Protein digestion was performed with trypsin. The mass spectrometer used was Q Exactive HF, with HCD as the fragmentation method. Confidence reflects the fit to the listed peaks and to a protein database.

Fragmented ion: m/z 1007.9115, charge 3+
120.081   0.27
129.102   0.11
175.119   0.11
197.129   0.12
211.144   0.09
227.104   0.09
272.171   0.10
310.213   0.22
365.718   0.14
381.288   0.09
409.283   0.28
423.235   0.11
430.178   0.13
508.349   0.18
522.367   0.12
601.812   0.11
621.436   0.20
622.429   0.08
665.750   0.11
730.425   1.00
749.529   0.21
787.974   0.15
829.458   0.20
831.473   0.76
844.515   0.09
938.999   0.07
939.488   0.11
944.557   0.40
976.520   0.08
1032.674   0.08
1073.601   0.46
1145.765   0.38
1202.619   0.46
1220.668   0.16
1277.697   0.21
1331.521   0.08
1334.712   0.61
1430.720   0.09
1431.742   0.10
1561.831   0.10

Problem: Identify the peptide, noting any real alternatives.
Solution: VPLVVLKPSVLPSMNLGGFEITPPITFR, 99%

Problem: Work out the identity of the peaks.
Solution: 175.12: y1, 423.24: y3, 730.43: y6, 365.72: y6²⁺, 831.47: y7, 944.56: y8, 1073.60: y9, 1220.67: y10, 1277.70: y11, 1334.71: y12, 1561.83: y14, 197.13: b2, 310.21: b3, 409.28: b4, 508.35: b5, 621.44: b6, 749.53: b7, 1032.67: b10, 1145.77: b11, 787.97: b15²⁺, 844.52: b16²⁺, 381.29: a4, 211.14: internal PL, 430.18: internal PSMN, 522.37: internal PLVVL, 120.08: imm. F

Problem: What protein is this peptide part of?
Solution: Nucleophosmin (F2P81_008225, A0A6A4T7M0), residues 72 to 99; it is shared, with other genes numbering 1.

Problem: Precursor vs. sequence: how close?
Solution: The error is -0.3 ppm relative to the theoretical m/z of 1007.9118.